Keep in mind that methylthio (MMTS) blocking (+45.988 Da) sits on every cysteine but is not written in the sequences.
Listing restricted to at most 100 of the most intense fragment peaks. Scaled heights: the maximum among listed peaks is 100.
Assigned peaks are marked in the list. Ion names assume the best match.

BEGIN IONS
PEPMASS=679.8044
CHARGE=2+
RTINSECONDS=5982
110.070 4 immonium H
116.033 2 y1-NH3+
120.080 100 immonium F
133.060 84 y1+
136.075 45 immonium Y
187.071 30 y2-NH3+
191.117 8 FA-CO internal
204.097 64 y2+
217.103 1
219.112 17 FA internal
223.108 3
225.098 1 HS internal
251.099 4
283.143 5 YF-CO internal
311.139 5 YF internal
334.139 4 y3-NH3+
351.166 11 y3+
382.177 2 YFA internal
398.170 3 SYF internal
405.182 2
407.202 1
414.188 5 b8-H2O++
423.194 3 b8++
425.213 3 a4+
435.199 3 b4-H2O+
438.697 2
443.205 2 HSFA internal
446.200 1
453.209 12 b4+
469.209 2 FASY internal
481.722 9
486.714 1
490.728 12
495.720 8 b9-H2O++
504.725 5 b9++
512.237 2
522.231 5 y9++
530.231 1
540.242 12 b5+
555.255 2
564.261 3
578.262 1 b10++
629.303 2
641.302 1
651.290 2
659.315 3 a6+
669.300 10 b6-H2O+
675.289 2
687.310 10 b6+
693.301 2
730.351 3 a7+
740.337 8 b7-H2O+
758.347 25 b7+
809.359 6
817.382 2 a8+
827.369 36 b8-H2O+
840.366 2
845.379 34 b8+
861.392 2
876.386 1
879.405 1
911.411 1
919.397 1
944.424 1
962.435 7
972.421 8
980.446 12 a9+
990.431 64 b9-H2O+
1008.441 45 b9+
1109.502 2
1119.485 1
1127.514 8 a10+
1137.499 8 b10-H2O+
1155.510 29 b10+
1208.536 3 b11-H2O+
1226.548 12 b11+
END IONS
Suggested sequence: ESVHSFASYFAN (firm)
Mods: none | Calculated mass: 1357.5939 Da | Intensity explained: 90% | Bonds covered: 9 of 11 | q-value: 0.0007 | Protein: Carboxylic ester hydrolase (ACE-1, F6LW93) | Position in protein: 391-402 | Neutral mass: 1357.594 Da | Termini: one end was not made by the enzyme | Residues the ladder does not order: E1-V3

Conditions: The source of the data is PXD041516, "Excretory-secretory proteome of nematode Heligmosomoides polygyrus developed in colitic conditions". The analysed material came from Heligmosomoides polygyrus bakeri. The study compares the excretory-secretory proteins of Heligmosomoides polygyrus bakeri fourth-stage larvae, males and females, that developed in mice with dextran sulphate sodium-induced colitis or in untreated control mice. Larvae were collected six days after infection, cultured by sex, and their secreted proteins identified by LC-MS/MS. Enzyme: trypsin. Mass spectrometer: LTQ Orbitrap Elite.